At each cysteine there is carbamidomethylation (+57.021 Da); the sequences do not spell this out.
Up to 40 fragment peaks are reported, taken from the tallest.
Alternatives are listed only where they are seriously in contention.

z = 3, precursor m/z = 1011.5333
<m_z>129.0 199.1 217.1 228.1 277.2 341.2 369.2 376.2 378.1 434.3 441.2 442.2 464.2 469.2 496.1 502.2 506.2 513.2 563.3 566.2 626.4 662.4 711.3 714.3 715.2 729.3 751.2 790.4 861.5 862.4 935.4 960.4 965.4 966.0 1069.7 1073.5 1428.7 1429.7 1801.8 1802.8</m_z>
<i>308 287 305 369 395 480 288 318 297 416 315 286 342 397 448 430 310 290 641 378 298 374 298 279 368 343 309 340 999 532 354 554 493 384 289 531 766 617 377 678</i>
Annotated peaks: 434.3 (y4), 563.3 (y5), 662.4 (y6), 790.4 (y7), 861.5 (y8), 960.4 (y9), 1073.5 (y10), 1428.7 (y13), 1801.8 (y16), 965.4 (y17 2+), 129.0 (y1-H2O), 369.2 (b4-NH3), 496.1 (b6-H2O), 711.3 (b8-NH3), 729.3 (b14-H2O 2+), 862.4 (y8 13C), 1429.7 (y13 13C)
Top hit: GLNTGADVYIVKPFEPEELVAQVESSLK
Probability correct: 90%
Mods: none | Formula: C137H218N32O45 | Matched intensity: 50% | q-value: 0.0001 | Taxon: Trichodesmium erythraeum | Precursor neutral mass: 3031.578 Da | Order not shown by the fragments: G1-V11, P13-E15, P16-E18, S25-K28

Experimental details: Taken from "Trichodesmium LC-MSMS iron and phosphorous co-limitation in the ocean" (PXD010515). The sample comes from Trichodesmium erythraeum IMS101. Sample conditions: strain: IMS101. Enzyme: trypsin. Which instrument? Orbitrap Fusion. Expect fragment mass errors of up to 0.5 m/z.